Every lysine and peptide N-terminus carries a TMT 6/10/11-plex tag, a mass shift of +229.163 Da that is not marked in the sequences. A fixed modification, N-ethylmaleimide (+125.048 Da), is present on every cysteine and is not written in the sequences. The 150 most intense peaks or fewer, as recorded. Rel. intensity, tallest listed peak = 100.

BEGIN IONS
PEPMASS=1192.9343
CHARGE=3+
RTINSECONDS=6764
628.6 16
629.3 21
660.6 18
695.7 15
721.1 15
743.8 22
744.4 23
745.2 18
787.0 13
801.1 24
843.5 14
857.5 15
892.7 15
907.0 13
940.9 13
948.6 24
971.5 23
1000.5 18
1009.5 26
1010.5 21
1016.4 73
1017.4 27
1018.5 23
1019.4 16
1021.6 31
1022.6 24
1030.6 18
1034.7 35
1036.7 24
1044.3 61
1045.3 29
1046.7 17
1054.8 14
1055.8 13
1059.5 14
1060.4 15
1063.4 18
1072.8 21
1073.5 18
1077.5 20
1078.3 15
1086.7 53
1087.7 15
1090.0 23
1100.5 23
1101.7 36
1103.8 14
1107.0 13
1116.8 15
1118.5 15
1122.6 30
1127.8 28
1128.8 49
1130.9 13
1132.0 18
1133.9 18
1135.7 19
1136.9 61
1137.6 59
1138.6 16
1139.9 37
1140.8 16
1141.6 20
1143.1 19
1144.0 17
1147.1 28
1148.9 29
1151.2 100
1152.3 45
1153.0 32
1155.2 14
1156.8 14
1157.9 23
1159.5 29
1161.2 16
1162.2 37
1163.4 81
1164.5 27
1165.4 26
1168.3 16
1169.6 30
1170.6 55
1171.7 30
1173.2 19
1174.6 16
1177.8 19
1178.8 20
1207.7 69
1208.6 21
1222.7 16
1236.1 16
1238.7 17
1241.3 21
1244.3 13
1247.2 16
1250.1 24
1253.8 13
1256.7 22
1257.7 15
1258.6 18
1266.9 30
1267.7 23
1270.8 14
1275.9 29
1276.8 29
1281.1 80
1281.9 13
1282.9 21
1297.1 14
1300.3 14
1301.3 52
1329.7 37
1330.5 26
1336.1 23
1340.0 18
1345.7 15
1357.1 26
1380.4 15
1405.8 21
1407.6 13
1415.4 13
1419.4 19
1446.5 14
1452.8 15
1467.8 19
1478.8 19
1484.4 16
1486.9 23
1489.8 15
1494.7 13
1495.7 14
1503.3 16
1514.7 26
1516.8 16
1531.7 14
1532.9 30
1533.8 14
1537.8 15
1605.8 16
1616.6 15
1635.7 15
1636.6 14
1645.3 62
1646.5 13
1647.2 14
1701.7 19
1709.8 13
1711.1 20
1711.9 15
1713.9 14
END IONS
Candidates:
1. DLLNKVDS[+27.9949]DNLCTEEIFPTEGAGTDLR [80%]
Interpreted peaks: 1016.4 (y10+) | 1163.4 (y11+) | 1276.8 (y12+) | 1405.8 (y13+) | 1635.7 (y15+) | 1161.2 (y20++) | 1141.6 (b6+) | 1256.7 (b7+) | 1486.9 (b9+) | 1713.9 (b11+) | 1086.7 (b14++) | 1151.2 (b15++) | 1207.7 (b16++) | 1281.1 (b17++) | 1329.7 (b18++) | 1380.4 (b19++) | 1645.3 (b25++) | 1017.4 (y10+ isotope) | 1164.5 (y11+ isotope) | 1257.7 (b7+ isotope) | 1636.6 (y15+ isotope)

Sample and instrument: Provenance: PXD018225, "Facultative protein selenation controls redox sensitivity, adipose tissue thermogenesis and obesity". Taxon: Mus musculus. The protease here was trypsin. Spectra were recorded on LTQ Orbitrap Velos using CID fragmentation. Low-resolution MS/MS; allow 0.5 m/z on fragment masses.